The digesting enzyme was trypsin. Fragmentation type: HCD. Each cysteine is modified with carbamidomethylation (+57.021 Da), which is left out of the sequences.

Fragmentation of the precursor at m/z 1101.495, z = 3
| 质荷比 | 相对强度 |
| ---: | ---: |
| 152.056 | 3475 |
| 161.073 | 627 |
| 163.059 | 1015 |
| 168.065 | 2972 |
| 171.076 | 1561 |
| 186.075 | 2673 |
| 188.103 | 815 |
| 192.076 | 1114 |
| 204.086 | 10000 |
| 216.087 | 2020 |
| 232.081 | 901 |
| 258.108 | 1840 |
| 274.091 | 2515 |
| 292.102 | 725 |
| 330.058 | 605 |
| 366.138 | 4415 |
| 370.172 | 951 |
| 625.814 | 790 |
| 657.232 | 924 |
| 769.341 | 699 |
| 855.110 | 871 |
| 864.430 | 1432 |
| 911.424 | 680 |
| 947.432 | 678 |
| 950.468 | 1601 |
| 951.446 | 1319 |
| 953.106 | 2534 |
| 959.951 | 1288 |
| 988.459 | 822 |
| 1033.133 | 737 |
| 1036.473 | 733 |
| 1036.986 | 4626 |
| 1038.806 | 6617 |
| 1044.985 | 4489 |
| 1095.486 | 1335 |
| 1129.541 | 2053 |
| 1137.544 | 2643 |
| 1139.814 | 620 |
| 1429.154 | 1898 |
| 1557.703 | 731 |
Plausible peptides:
1. GMP(+15.99)GSP(+15.99)GGPGSDGKP(+15.99)GPP(+15.99)GSQGESGRP(+15.99)GPP(+15.99)GPSGPR 0.10
2. GMP(+15.99)GSPGGP(+15.99)GSDGKP(+15.99)GPP(+15.99)GSQGESGRP(+15.99)GPP(+15.99)GPSGPR 0.10
3. GMP(+15.99)GSP(+15.99)GGP(+15.99)GSDGKPGPP(+15.99)GSQGESGRP(+15.99)GPP(+15.99)GPSGPR 0.10
These differ only in where the modification sits.
Fragment ions, assuming the first:
ion	m/z
a2	161.073
int. P(+15.99)GS	258.108
y13 2+	625.814
y19 2+	911.424
y10	950.468
y20-NH3 2+	951.446
y20 2+	959.951
y21 2+	988.459
y22-NH3 2+	1036.473
y34 3+	1038.806
y22 2+	1044.985
precursor-H2O 3+	1095.486
y24 2+	1137.544
y31 2+	1429.154
y34 2+	1557.703